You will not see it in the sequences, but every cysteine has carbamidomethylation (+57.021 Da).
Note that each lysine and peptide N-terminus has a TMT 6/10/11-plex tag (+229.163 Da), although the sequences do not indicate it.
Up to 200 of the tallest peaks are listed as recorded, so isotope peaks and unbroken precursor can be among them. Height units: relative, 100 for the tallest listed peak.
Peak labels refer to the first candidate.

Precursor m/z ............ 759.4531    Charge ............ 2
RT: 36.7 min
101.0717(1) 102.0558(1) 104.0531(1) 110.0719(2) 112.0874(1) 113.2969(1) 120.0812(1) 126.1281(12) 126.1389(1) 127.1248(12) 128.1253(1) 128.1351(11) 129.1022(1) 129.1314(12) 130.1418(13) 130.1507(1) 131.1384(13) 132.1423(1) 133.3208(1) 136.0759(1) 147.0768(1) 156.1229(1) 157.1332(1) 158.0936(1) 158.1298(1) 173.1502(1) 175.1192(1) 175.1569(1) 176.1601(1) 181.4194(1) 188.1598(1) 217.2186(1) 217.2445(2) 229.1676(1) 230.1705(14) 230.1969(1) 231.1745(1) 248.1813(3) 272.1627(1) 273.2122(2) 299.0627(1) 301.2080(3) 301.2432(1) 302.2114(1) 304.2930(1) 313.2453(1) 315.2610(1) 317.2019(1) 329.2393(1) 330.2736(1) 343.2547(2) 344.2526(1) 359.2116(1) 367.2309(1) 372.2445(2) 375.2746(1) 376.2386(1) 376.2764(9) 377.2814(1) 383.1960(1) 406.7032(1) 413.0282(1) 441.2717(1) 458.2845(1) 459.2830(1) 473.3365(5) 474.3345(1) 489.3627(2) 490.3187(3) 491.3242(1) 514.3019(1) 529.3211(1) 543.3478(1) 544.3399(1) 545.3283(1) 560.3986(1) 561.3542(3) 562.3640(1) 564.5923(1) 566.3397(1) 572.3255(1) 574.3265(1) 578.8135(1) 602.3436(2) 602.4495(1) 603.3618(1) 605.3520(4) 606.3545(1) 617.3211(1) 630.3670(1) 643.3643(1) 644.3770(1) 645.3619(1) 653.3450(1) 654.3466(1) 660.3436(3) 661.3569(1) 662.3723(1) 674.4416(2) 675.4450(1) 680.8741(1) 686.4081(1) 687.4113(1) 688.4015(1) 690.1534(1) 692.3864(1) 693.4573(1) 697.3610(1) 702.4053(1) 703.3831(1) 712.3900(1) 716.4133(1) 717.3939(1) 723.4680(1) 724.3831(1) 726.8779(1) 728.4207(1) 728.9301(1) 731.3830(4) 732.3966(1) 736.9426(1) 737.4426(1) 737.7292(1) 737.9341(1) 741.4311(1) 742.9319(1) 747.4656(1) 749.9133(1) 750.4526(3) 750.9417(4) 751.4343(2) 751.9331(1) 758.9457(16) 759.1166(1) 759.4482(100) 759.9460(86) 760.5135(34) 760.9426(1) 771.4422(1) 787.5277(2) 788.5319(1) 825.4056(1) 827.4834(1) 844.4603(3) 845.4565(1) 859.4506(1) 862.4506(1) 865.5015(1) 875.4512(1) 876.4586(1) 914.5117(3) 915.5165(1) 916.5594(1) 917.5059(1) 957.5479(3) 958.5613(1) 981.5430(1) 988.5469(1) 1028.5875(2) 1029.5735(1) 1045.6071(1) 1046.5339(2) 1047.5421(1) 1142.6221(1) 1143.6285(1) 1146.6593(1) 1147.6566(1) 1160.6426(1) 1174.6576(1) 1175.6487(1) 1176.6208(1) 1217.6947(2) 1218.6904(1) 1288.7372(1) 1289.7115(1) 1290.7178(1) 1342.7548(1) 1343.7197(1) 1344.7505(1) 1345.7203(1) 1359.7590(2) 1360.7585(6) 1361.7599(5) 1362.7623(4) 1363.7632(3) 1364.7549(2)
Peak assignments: y1 +K = 376.2764 | y2 +N = 490.3187 | y3 +A = 561.3542 | y4 +L = 674.4416 | y5 +L = 787.5277 | y6 +E = 916.5594 | y7 +E = 1045.6071 | y8 +T = 1146.6593 | y9 +A = 1217.6947 | b1 +A = 301.2080 | b2 +A = 372.2445 | b4 +TE = 602.3436 | b5 +E = 731.3830 | b6 +L = 844.4603 | b7 +L = 957.5479 | b8 +A = 1028.5875 | b9 +N = 1142.6221 | y3-H2O = 543.3478 | y3-NH3 = 544.3399 | y7-H2O²⁺ = 514.3019 | a1 = 273.2122 | a2 = 344.2526 | a5 = 703.3831 | prec-H2O²⁺ = 750.4526 | prec-NH3²⁺ = 750.9417 | prec²⁺ = 759.4482 | immonium E = 102.0558 | tag ion = 230.1705 | reporter = 126.1281 | reporter = 127.1248 | reporter = 128.1253 | reporter = 128.1351 | reporter = 129.1314 | reporter = 130.1418 | reporter = 131.1384 | reporter iso1 = 132.1423 | tag ion iso1 = 231.1745 | b1 iso1 = 302.2114 | y1 iso1 = 377.2814 | y2 iso1 = 491.3242 | y4 iso1 = 675.4450 | prec²⁺ iso1 = 759.9460 | y5 iso1 = 788.5319 | b6 iso1 = 845.4565 | b9 iso1 = 1143.6285 | y8 iso1 = 1147.6566 | y9 iso1 = 1218.6904
Suggested sequence: AATEELLANK - firm, 99%
Molecular formula: C61[13C]8H118N14[15N]2O21
Calculated mass: 1516.8867 Da
Precursor mass error: +3.3 ppm
Share of listed intensity explained: 66%
Backbone bonds with an ion: 9 of 9
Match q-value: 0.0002
Measured neutral mass: 1516.892 Da
Residues whose order the peaks leave open: none
Likely also present: LFDSPQEPK/2 at m/z 759.93, with b3 = 605.3520 | b4 = 692.3864 | y5 = 827.4834 | y6 = 914.5117 | b7 = 1046.5339

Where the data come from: Sample organism: Rattus norvegicus. Sample conditions: material: adenohypophysis; multiplexed conditions: negative control and GnRH (gonadorelin) treated. Digest: trypsin. Setup: Q Exactive HF, HCD.